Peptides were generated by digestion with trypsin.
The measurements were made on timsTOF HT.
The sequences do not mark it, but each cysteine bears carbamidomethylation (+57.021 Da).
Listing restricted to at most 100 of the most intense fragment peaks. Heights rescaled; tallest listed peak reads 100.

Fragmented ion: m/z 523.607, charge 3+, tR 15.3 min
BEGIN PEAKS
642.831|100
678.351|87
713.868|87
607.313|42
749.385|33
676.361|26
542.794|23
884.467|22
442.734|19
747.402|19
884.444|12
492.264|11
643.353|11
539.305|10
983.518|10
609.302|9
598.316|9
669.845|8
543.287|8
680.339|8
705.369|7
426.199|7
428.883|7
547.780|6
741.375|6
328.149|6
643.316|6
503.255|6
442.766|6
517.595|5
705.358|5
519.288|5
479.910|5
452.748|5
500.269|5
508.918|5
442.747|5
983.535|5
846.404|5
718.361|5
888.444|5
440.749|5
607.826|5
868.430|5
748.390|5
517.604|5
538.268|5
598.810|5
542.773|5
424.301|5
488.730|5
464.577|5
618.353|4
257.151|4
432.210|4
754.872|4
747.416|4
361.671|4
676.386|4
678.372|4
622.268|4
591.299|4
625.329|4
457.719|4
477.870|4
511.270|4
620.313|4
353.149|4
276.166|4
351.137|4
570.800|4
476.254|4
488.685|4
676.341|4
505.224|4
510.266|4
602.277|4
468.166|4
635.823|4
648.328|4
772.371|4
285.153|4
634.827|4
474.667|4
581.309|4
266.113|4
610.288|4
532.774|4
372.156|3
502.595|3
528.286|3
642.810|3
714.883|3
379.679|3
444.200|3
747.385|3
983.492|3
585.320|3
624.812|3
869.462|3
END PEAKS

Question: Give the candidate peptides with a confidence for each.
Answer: AAAAAETVHAHNHLR
Chance of being right: 0.99
Other contenders: none close

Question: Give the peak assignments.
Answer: b4 (285.153), y7(2+) (442.734), y8(2+) (492.264), prec-H2O(3+) (517.604), y4 (539.305), y9(2+) (542.794), y10-H2O(2+) (598.316), y10-NH3(2+) (598.810), y10(2+) (607.313), y11(2+) (642.831), y12-NH3(2+) (669.845), y5 (676.361), y12(2+) (678.351), y13-NH3(2+) (705.358), y13(2+) (713.868), y6 (747.402), y14(2+) (749.385), y7 (884.467), y8 (983.535)

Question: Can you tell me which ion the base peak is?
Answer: That peak, m/z 642.831, is y11(2+): the last 11 residues (AETVHAHNHLR), charge 2+.

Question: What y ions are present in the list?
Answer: y4, y5, y6, y7, y8, y9, y10, y11, y12, y13 and y14.

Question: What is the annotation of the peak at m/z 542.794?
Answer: The signal at m/z 542.794 is annotated y9(2+): the last 9 residues (TVHAHNHLR), charge 2+.